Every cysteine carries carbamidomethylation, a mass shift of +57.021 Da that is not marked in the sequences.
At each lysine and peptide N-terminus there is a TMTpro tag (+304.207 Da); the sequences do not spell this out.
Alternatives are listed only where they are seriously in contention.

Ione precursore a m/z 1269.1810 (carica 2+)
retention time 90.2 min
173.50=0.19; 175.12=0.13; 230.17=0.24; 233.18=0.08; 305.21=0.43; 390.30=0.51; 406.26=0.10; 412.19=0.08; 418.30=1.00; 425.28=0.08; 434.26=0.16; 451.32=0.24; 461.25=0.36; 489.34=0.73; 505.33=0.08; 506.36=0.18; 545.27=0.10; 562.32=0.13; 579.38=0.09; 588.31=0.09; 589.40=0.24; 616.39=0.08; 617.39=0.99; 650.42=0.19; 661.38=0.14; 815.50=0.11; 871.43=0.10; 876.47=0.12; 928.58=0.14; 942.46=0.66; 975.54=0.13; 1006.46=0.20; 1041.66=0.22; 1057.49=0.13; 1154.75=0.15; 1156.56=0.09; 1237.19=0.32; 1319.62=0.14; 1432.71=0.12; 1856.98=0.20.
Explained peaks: 175.12 [y1]; 305.21 [intact tag]; 390.30 [a1]; 418.30 [b1]; 425.28 [internal PTLL]; 489.34 [b2]; 588.31 [y5-CH4SO]; 589.40 [a3]; 617.39 [b3]; 815.50 [b5]; 871.43 [y8-CH4SO]; 928.58 [b6]; 942.46 [y9-CH4SO]; 1006.46 [y9]; 1041.66 [b7]; 1057.49 [y10-CH4SO]; 1154.75 [b8]; 1156.56 [y11-CH4SO]; 1237.19 [p-CH4SO^2]; 1319.62 [y12-CH4SO]; 1432.71 [y13-CH4SO]; 1856.98 [y17-CH4SO]
Matches:
1. IAQPTLLLYVDAGPETM[+15.9949]TQR [90%]
Mods: oxidation on M17; Formula: C106[13C]7H186N26[15N]2O35S; Monoisotopic mass: 2536.3532 Da; Error: -2.3 ppm; Intensity explained: 71%

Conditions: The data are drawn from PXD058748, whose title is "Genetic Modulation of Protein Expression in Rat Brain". Taxon: Rattus norvegicus. Digested with trypsin. Note that the data were acquired on Orbitrap Fusion with HCD fragmentation.